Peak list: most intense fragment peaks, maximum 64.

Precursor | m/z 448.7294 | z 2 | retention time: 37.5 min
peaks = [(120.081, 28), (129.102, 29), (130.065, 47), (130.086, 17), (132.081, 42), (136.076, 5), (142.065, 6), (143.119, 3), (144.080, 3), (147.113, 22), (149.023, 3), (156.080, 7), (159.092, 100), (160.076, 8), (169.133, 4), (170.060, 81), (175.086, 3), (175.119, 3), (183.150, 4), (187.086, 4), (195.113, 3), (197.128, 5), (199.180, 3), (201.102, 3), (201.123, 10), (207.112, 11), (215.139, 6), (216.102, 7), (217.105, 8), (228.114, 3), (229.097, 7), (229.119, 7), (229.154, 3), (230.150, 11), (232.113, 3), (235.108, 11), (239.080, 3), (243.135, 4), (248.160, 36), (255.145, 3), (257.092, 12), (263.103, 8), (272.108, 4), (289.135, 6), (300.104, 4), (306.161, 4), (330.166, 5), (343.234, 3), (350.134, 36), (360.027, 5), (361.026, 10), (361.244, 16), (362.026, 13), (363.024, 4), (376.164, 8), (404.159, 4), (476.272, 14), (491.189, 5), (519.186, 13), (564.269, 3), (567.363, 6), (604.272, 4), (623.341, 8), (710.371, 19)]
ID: WSFDLTK
P(correct): 0.99
Elemental formula: C43H61N9O12 | Calculated mass: 895.4440 Da | Measured neutral mass: 895.444 Da | Order not fixed by the main ion series: none
Fragment annotation:
mz,ion
159.092,imm W
248.160,y2
350.134,internal-SFD
129.102,y1-H2O
120.081,imm F
147.113,y1
710.371,y6
130.086,y1-NH3
361.244,y3
476.272,y4
230.150,y2-H2O
623.341,y5
330.166,internal-DLT
343.234,y3-H2O

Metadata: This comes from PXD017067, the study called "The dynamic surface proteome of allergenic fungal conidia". Conditions of this sample: organism: Alternaria alternata; material: resting conidia. The digestion used trypsin. Note that the instrument was Q Exactive.